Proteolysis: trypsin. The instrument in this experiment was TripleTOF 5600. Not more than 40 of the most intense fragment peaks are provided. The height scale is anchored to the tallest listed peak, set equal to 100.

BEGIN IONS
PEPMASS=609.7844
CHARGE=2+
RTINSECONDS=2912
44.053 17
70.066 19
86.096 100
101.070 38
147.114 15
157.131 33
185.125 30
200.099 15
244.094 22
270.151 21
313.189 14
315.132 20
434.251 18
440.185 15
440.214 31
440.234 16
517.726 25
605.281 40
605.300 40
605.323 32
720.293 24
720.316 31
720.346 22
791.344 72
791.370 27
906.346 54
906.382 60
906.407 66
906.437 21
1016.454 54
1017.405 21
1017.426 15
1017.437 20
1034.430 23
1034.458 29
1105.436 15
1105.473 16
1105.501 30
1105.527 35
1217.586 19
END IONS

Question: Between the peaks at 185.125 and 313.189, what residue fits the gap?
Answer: gap=128.064; residue=glutamine (Q); residue mass=128.059

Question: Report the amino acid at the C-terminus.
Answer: The residue is lysine (K).

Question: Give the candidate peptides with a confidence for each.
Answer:
1. IAQDADGNWTK (prob. 0.99)

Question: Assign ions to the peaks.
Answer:
imm L/I 86.096
imm Q 101.070
y1 147.114
a2 157.131
b2 185.125
QD internal 244.094
b3 313.189
AQD internal 315.132
y3 434.251
y9^2+ 517.726
y5 605.300
y6 720.346
y7 791.370
y8 906.407
y9-H2O 1016.454
y9-NH3 1017.426
y9 1034.458
y10 1105.501

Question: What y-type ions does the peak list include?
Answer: y1, y3, y5, y6, y7, y8, y9 and y10.

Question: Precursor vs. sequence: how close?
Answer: That is an error of -11.0 ppm, since the calculated m/z is 609.7911.